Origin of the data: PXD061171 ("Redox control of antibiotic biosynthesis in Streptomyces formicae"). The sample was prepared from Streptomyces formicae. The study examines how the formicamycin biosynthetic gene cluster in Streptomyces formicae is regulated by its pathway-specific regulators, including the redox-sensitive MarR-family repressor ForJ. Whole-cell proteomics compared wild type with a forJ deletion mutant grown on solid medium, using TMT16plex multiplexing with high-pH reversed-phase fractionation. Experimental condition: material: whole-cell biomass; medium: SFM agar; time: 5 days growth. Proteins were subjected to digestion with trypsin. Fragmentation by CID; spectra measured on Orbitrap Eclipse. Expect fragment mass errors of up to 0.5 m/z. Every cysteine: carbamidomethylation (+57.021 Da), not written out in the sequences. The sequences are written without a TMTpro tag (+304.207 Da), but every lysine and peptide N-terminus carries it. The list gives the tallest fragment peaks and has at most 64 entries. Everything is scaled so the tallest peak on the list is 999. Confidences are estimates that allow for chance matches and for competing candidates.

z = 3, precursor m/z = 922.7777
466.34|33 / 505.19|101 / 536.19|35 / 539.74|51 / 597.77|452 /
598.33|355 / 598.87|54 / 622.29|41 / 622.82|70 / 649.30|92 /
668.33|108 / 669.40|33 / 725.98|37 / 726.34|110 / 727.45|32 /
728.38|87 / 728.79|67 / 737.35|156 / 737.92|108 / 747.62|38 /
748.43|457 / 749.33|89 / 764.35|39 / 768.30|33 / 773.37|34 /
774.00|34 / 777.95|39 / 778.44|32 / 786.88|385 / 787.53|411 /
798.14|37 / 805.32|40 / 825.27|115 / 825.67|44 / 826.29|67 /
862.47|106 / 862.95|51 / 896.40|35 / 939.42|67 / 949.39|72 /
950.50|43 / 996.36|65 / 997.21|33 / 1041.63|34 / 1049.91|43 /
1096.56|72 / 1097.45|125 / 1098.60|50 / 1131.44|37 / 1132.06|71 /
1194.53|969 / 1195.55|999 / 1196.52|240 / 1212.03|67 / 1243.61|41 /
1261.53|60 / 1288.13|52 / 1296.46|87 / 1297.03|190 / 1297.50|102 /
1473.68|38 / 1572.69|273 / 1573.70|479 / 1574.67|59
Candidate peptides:
* CALVGGSFFDDVPTGGDVYCVAR, 99%
Modified residues: only the fixed ones
Elemental formula: C115[13C]7H185N29[15N]2O38S2
Calculated mass: 2765.3114 Da
Intensity explained: 49%
Bonds covered: 16 of 22
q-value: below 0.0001
From protein: O-methyltransferase (KY5_6675, A0A291QJR9)
Observed mass: 2765.311 Da
Interpreted peaks:
466.34|33 ? / 505.19|101 y4 / 536.19|35 b2 / 539.74|51 ? / 597.77|452 y11^2 /
598.33|355 ? / 598.87|54 ? / 622.29|41 ? / 622.82|70 ? / 649.30|92 b3 /
668.33|108 y5 / 669.40|33 y5+i / 725.98|37 ? / 726.34|110 ? / 727.45|32 ? /
728.38|87 b11-H2O^2 / 728.79|67 ? / 737.35|156 b11^2 / 737.92|108 ? / 747.62|38 ? /
748.43|457 b4 / 749.33|89 ? / 764.35|39 ? / 768.30|33 ? / 773.37|34 ? /
774.00|34 ? / 777.95|39 b12-H2O^2 / 778.44|32 ? / 786.88|385 b12^2 / 787.53|411 ? /
798.14|37 ? / 805.32|40 b5 / 825.27|115 ? / 825.67|44 ? / 826.29|67 ? /
862.47|106 b6 / 862.95|51 ? / 896.40|35 ? / 939.42|67 y8 / 949.39|72 b7 /
950.50|43 b7+i / 996.36|65 y9 / 997.21|33 y9+i / 1041.63|34 ? / 1049.91|43 ? /
1096.56|72 b8 / 1097.45|125 y10 / 1098.60|50 y10+i / 1131.44|37 b19^2 / 1132.06|71 ? /
1194.53|969 y11 / 1195.55|999 ? / 1196.52|240 ? / 1212.03|67 ? / 1243.61|41 b9 /
1261.53|60 ? / 1288.13|52 ? / 1296.46|87 ? / 1297.03|190 b22^2 / 1297.50|102 ? /
1473.68|38 b11 / 1572.69|273 b12 / 1573.70|479 ? / 1574.67|59 ?